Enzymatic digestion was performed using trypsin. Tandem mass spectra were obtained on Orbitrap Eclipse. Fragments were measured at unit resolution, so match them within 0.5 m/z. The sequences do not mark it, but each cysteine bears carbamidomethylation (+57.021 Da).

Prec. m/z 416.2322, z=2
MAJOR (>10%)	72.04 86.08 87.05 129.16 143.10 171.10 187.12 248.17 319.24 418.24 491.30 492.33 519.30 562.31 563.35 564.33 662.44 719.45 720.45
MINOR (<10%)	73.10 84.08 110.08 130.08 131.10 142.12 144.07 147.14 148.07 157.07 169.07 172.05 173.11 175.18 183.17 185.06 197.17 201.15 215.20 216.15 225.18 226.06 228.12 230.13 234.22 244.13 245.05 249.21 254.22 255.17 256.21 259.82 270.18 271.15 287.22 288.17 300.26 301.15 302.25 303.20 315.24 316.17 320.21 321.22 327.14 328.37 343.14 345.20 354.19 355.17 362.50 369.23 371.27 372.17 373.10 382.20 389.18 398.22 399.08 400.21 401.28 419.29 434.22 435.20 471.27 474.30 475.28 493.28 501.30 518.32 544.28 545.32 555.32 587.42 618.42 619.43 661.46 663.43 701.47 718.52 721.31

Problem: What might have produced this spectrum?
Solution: LGVAGDATK
ID confidence: very high, 99%

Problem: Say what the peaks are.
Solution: 72.04 (immonium V), 562.31 (y6+), 171.10 (b2+), 129.16 (y1-H2O+), 248.17 (y2+), 491.30 (y5+), 143.10 (a2+), 319.24 (y3+), 147.14 (y1+), 270.18 (b3+), 230.13 (y2-H2O+), 545.32 (y6-NH3+), 398.22 (b5+), 434.22 (y4+), 661.46 (y7+)